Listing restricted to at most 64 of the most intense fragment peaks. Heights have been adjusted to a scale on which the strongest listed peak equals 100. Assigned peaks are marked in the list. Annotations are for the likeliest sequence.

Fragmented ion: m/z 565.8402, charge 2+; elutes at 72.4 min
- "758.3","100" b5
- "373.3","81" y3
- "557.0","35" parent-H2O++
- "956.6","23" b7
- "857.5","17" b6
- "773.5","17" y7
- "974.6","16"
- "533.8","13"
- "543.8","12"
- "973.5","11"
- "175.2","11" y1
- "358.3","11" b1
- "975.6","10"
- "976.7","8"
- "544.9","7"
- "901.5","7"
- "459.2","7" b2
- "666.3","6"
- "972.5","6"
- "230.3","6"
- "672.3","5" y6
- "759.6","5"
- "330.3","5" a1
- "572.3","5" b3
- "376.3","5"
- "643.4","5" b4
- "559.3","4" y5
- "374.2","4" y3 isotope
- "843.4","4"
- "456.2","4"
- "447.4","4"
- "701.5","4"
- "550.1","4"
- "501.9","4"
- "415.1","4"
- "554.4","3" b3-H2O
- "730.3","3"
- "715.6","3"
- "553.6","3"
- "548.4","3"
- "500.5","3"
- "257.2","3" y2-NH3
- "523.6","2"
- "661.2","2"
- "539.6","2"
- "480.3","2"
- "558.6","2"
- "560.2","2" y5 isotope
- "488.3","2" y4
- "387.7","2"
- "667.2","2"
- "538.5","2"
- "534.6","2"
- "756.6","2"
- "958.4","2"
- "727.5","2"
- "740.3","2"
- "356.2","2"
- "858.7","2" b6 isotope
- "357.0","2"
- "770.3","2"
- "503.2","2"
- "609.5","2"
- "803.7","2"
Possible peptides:
- (tmt)-QTIADVVR [99%]
Modified residues: a TMT 6/10/11-plex tag on the N-terminus | Monoisotopic mass: 1129.6658 Da | Explained intensity: 64% | Backbone bonds with an ion: 7 of 7 | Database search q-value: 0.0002 | Residues whose order the peaks leave open: none

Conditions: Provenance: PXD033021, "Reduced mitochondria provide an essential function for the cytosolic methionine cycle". Sample species: Paratrimastix pyriformis. The sample: material: cells; tmt channels: differential centrifugation subcellular fractions (LOPIT). Protein cleavage by trypsin. Recorded with CID fragmentation (instrument: Orbitrap Fusion). Fragments were measured at unit resolution, so match them within 0.5 m/z.